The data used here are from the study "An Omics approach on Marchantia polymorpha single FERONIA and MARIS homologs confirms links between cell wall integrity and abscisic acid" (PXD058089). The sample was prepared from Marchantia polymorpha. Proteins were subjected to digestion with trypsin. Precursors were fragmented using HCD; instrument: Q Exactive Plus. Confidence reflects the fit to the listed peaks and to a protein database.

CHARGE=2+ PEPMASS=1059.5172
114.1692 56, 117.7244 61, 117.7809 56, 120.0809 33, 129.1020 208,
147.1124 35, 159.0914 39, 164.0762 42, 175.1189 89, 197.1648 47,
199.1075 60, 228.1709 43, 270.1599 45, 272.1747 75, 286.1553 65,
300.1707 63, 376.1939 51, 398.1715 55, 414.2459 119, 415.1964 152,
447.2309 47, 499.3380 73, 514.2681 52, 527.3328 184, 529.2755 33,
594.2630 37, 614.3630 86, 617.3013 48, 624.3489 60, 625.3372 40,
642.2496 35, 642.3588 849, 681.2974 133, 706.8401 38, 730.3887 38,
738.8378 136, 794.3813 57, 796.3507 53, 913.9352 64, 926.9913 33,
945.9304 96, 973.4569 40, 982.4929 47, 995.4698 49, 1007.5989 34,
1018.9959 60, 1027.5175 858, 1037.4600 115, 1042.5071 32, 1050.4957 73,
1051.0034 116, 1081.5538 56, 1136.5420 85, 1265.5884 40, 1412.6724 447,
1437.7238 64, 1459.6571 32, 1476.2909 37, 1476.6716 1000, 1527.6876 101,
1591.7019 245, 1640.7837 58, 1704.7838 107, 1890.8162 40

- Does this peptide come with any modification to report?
  Yes, as follows: oxidation on M14.

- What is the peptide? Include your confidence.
  KVWLDPNEVNEISM[Oxidation]ANSR (0.99)

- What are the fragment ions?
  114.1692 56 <?>, 117.7244 61 <?>, 117.7809 56 <?>, 120.0809 33 <?>, 129.1020 208 <?>,
147.1124 35 <?>, 159.0914 39 <immonium W>, 164.0762 42 <?>, 175.1189 89 <y1>, 197.1648 47 <?>,
199.1075 60 <?>, 228.1709 43 <b2>, 270.1599 45 <?>, 272.1747 75 <WL-CO internal>, 286.1553 65 <VW internal>,
300.1707 63 <WL internal>, 376.1939 51 <y3>, 398.1715 55 <?>, 414.2459 119 <b3>, 415.1964 152 <WLD internal>,
447.2309 47 <y4>, 499.3380 73 <a4>, 514.2681 52 <VWLD internal>, 527.3328 184 <b4>, 529.2755 33 <?>,
594.2630 37 <y5>, 614.3630 86 <a5>, 617.3013 48 <y6-CH4SO>, 624.3489 60 <b5-H2O>, 625.3372 40 <b5-NH3>,
642.2496 35 <?>, 642.3588 849 <b5>, 681.2974 133 <y6>, 706.8401 38 <y13-CH4SO++>, 730.3887 38 <?>,
738.8378 136 <y13++>, 794.3813 57 <y7>, 796.3507 53 <y14++>, 913.9352 64 <y16-CH4SO++>, 926.9913 33 <?>,
945.9304 96 <y16++>, 973.4569 40 <?>, 982.4929 47 <b8>, 995.4698 49 <y17++>, 1007.5989 34 <?>,
1018.9959 60 <?>, 1027.5175 858 <precursor-CH4SO++>, 1037.4600 115 <y9>, 1042.5071 32 <?>, 1050.4957 73 <precursor-H2O++>,
1051.0034 116 <precursor-NH3++>, 1081.5538 56 <b9>, 1136.5420 85 <y10>, 1265.5884 40 <y11>, 1412.6724 447 <y13-CH4SO>,
1437.7238 64 <b12>, 1459.6571 32 <y13-NH3>, 1476.2909 37 <?>, 1476.6716 1000 <y13>, 1527.6876 101 <?>,
1591.7019 245 <y14>, 1640.7837 58 <y15-CH4SO>, 1704.7838 107 <y15>, 1890.8162 40 <?>

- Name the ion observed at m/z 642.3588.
  The peak at m/z 642.3588 belongs to b5, i.e. the first 5 residues (KVWLD), charge 1+.

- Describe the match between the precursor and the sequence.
  Against the calculated m/z of 1059.5179, the error is -0.6 ppm.